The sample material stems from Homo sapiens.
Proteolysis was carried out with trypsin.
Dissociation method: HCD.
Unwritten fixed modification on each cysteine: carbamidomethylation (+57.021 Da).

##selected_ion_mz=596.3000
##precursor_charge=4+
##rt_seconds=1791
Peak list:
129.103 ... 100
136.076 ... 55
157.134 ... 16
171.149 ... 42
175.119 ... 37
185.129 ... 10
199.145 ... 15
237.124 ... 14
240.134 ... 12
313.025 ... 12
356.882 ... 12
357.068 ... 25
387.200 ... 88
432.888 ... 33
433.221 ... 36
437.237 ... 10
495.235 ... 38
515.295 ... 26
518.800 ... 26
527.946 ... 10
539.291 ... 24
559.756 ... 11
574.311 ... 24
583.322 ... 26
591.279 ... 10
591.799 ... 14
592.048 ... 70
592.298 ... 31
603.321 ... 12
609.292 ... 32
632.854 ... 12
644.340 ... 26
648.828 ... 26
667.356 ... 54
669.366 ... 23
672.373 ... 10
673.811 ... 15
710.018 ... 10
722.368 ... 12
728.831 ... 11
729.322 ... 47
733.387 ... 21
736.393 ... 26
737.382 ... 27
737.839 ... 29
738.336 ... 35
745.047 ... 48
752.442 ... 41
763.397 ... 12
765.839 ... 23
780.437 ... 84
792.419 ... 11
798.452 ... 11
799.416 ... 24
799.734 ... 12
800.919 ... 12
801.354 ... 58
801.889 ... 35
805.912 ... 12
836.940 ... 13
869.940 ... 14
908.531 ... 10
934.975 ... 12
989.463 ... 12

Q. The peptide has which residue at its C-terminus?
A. That is arginine (R).

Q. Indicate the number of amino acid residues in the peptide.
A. 20 residues in total.

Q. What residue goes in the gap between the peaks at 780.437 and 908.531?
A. The two peaks differ by 128.094; this matches lysine (K), residue mass 128.095.

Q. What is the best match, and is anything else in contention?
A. VRGPEQIKQEVESEEEKPDR
How sure: probable
Other possibilities: none

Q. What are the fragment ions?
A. 175.119: y1, 387.200: y3, 495.235: y8²⁺, 515.295: y4, 518.800: b9²⁺, 539.291: b5, 559.756: y9²⁺, 574.311: b10-H2O²⁺, 583.322: b10²⁺, 591.799: parent-H2O⁴⁺, 592.048: parent-NH3⁴⁺, 592.298: parent-NH3⁴⁺ M+1, 609.292: y10²⁺, 632.854: b11²⁺, 644.340: y5, 667.356: b6, 673.811: y11²⁺, 728.831: y12-H2O²⁺, 729.322: y12-NH3²⁺, 737.839: y12²⁺, 738.336: y12²⁺ M+1, 752.442: a7, 780.437: b7, 801.889: y13²⁺, 869.940: b15²⁺, 908.531: b8, 989.463: y8

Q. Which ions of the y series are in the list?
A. y1, y3, y4, y5, y8, y9, y10, y11, y12 and y13.